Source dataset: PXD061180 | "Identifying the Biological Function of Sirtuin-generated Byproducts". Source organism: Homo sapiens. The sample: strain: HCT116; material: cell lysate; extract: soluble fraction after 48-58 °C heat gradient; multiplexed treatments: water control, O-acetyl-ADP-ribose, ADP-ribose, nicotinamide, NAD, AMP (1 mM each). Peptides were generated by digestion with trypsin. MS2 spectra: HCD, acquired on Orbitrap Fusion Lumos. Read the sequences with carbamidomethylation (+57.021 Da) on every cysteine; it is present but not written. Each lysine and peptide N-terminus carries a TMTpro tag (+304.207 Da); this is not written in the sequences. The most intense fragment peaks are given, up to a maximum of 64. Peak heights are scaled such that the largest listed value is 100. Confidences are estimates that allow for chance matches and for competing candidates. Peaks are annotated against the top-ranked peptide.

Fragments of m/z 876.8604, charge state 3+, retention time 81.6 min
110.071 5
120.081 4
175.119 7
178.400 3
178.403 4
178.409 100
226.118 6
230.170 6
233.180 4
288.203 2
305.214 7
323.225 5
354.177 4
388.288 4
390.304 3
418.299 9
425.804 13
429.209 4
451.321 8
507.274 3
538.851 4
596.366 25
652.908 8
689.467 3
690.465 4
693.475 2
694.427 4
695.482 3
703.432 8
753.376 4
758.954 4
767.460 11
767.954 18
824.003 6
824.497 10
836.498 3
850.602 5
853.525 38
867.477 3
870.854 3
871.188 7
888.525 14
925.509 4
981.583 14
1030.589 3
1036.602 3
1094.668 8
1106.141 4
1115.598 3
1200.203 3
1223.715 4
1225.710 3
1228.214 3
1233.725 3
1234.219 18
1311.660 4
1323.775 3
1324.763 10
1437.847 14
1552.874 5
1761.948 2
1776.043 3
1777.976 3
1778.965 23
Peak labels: 175.119 [y1+], 288.203 [y2+], 853.525 [y7+], 981.583 [y8+], 1094.668 [y9+], 1223.715 [y10+], 1324.763 [y11+], 1437.847 [y12+], 1552.874 [y13+], 1778.965 [y15+], 1106.141 [y16++], 418.299 [b1+], 850.602 [b2+], 425.804 [b2++], 538.851 [b4++], 596.366 [b5++], 652.908 [b6++], 703.432 [b7++], 767.954 [b8++], 824.497 [b9++], 1776.043 [b10+], 888.525 [b10++], 836.498 [y7-NH3+], 1761.948 [y15-NH3+], 694.427 [b7-H2O++], 758.954 [b8-H2O++], 390.304 [a1+], 870.854 [p-H2O+++], 871.188 [p-NH3+++], 226.118 [int QP], 354.177 [int QPQ], 305.214 [tag ion]
Best hit: LKPEDITQ(deam)IQPQQLVLR
How sure: 99%
Competing matches: none
Modifications: deamidation on Q8
Molecular formula: C106[13C]14H204N26[15N]4O34
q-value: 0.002
Species: Homo sapiens
Measured neutral mass: 2627.559 Da